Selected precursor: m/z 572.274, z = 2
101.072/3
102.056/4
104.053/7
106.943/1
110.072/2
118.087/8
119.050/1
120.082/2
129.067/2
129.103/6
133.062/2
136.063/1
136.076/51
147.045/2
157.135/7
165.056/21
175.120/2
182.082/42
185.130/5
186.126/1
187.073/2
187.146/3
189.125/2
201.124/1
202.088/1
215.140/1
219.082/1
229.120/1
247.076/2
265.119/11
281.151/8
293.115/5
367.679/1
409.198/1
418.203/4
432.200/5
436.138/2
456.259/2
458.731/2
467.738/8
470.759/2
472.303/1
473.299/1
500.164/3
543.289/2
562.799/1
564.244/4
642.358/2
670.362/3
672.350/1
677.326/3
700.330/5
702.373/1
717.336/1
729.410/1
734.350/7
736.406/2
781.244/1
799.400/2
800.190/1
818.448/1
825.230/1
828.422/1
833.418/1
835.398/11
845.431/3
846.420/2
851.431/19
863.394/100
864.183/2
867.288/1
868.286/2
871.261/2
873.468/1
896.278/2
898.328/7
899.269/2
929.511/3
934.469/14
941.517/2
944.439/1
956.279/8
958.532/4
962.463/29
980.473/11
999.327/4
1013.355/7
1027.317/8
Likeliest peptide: YEDRLGEVY 99%
Chemical formula: C51H74N12O18
Monoisotopic mass: 1142.5244 Da
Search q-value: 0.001
Precursor neutral mass: 1142.533 Da
Peak annotations: 102.056 = immonium E | 136.076 = immonium Y | 182.082 = y1 | 187.073 = int GE | 201.124 = int EV-CO | 229.120 = int EV | 265.119 = a2 | 281.151 = y2 | 293.115 = b2 | 367.679 = b6++ | 432.200 = b7++ | 456.259 = int RLGE | 564.244 = b4 | 677.326 = b5 | 734.350 = b6 | 736.406 = y6 | 833.418 = y7-H2O | 835.398 = a7 | 851.431 = y7 | 863.394 = b7 | 934.469 = a8 | 962.463 = b8 | 980.473 = y8

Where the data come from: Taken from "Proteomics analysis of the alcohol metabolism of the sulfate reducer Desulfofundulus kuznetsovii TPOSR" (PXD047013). Sample: Desulfofundulus sp. TPOSR. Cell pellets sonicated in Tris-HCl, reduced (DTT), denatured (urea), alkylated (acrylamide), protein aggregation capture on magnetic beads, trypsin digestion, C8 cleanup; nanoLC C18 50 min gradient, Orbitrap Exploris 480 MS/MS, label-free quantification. Sample details: strain: TPOSR (DSM 110707); genome: GCF_011393055.1; material: cells; time: mid-exponential phase. Protein digestion was performed with trypsin. Acquisition: HCD on Orbitrap Exploris 480.